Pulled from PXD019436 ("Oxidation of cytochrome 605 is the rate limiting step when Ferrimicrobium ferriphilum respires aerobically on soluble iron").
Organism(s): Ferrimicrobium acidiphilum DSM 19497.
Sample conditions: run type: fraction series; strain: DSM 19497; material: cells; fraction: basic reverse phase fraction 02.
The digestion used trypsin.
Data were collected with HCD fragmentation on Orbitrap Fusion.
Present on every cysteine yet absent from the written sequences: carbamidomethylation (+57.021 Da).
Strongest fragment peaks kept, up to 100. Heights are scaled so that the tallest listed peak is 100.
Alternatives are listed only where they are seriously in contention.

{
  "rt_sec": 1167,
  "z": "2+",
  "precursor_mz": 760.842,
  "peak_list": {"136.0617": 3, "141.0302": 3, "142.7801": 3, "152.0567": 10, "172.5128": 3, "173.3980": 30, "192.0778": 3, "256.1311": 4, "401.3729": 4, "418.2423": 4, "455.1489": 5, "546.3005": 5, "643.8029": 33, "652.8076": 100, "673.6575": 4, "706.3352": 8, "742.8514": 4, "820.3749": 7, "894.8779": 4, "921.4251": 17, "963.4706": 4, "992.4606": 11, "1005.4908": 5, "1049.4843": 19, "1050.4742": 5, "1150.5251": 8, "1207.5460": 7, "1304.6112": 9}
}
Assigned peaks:
418.2423: y4
546.3005: y6
706.3352: y7
820.3749: y8
921.4251: y9
992.4606: y10
1049.4843: y11
1150.5251: y12
1207.5460: y13
1304.6112: y14
652.8076: y14^2
643.8029: y14-H2O^2
256.1311: int PGT
Best candidate: ESPGTGATNCGAGVSR
Certainty: 99%
Mods: only the fixed ones
Monoisotopic mass: 1519.6685 Da
Protein: Periplasmic oligopeptide-binding protein (oppA, A0A0D8FXN5)
Position in protein: 444-459
Protein's organism: Ferrimicrobium acidiphilum
Specificity: one end was not made by the enzyme
Stretches of unproven order: E1-S2, G11-A12, G13-R16